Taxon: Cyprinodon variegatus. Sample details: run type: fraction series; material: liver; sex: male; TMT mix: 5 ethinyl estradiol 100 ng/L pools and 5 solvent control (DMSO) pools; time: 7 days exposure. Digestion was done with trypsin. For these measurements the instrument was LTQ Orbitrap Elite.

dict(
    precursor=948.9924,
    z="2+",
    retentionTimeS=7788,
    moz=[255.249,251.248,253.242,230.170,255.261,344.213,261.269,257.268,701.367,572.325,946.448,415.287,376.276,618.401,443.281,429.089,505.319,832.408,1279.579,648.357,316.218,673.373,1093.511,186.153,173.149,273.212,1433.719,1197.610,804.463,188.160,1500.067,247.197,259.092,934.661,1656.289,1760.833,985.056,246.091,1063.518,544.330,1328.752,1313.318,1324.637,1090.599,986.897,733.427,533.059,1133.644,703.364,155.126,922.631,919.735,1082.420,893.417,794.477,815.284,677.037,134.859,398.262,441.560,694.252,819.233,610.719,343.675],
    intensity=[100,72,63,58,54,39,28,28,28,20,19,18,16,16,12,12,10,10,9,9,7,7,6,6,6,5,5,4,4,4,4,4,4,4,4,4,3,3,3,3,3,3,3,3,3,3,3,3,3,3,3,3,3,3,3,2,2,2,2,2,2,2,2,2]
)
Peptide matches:
- [TMT6plex]-NVEEMNFADIEK[TMT6plex] [99%]
Molecular formula: C77[13C]8H135N17[15N]2O27S; Monoisotopic mass: 1895.9705 Da; Explained intensity: 37%; Cleavages seen: 11 of 11; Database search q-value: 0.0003; Source protein: Dihydrolipoyllysine-residue succinyltransferase component of 2-oxoglutarate dehydrogenase complex, mitochondrial (A0A3Q2DIG8); Residues: 342-353; Protein's organism: Cyprinodon variegatus; Precursor neutral mass: 1895.970 Da; Residues the ladder does not order: none
Matched peaks: 230.17 is whole tag; 316.22 is a1; 344.21 is b1; 376.28 is y1; 415.29 is a2; 443.28 is b2; 505.32 is y2; 544.33 is a3; 572.33 is b3; 618.40 is y3; 673.37 is a4; 701.37 is b4; 733.43 is y4; 804.46 is y5; 832.41 is b5; 946.45 is b6; 1093.51 is b7; 1279.58 is b9